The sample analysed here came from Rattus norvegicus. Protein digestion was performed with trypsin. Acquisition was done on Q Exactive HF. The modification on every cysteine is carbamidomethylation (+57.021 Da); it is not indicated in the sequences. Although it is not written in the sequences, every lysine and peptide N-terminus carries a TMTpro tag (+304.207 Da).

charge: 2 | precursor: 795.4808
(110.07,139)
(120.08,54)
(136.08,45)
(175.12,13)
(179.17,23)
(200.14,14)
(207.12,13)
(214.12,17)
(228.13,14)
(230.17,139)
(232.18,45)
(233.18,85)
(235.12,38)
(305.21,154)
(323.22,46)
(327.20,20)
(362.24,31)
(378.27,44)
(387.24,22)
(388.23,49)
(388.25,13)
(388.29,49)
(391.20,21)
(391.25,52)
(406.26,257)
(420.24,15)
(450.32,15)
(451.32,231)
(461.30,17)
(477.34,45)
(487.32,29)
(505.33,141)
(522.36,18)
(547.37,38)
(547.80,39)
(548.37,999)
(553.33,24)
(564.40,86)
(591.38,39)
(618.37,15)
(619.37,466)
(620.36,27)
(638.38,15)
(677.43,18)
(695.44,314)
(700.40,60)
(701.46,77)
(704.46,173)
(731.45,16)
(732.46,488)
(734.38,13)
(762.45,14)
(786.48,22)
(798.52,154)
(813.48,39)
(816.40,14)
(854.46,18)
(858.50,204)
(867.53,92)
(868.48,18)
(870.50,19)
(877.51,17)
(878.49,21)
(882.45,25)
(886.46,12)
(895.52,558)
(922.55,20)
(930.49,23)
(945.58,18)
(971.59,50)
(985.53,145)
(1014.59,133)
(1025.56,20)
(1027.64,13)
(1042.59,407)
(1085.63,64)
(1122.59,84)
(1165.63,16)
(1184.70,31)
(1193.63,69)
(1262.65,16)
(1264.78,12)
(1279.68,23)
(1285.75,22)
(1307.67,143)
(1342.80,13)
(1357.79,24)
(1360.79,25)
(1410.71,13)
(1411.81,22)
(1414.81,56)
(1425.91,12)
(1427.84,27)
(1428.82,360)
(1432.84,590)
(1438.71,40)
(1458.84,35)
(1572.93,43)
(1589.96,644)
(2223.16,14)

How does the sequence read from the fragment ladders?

From precursor m/z 795.4808 and charge 2+, the neutral mass comes to 1588.947 Da.

Reading from the C-terminal end, the y series starts at water plus a proton (19.018):
y1 451.32: +432.30 = K(+304.21)
y2 548.37: +97.05 = P
y3 695.44: +147.07 = F
y4 858.50: +163.06 = Y
y5 971.59: +113.09 = L/I
y6 1085.63: +114.04 = N
y7 1184.70: +99.07 = V
Difference between MH+ and the last y ion: 405.25 = T with the terminal +304.21

Stepping through the b ions from the N-terminus, beginning from a proton (1.007):
b1 406.26: +405.25 = T with the terminal +304.21
b2 505.33: +99.07 = V
b3 619.37: +114.04 = N
b4 732.46: +113.09 = L/I
b5 895.52: +163.06 = Y
b6 1042.59: +147.07 = F
Final b -> MH+ less water: 529.35 = maybe K(+304.21) + P; order not shown

The match is the peptide TVNIYFPK. Its calculated mass is 1588.947 Da. The steps do not tell L from I, so the letters chosen there are not shown by the ladders.

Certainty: secure
Matched peaks:
| m/z | ion |
|---|---|
| 548.37 | y2 |
| 1589.96 | precursor |
| 895.52 | b5 |
| 732.46 | b4 |
| 619.37 | b3 |
| 1042.59 | b6 |
| 695.44 | y3 |
| 406.26 | b1 |
| 451.32 | y1 |
| 858.50 | y4 |
| 704.46 | a4 |
| 305.21 | cleaved tag |
| 505.33 | b2 |
| 1014.59 | a6 |
| 867.53 | a5 |
| 1085.63 | y6 |
| 120.08 | imm F |
| 971.59 | y5 |
| 136.08 | imm Y |
| 477.34 | a2 |
| 378.27 | a1 |
| 591.38 | a3 |
| 1184.70 | y7 |
| 487.32 | b2-H2O |
| 786.48 | precursor-H2O(2+) |
| 391.20 | int. NIY |
| 878.49 | b5-NH3 |
| 327.20 | int. VNI |
| 1025.56 | b6-NH3 |
| 677.43 | y3-H2O |
| 877.51 | b5-H2O |
| 214.12 | int. VN |
| 228.13 | int. NI |
| 200.14 | int. NI-CO |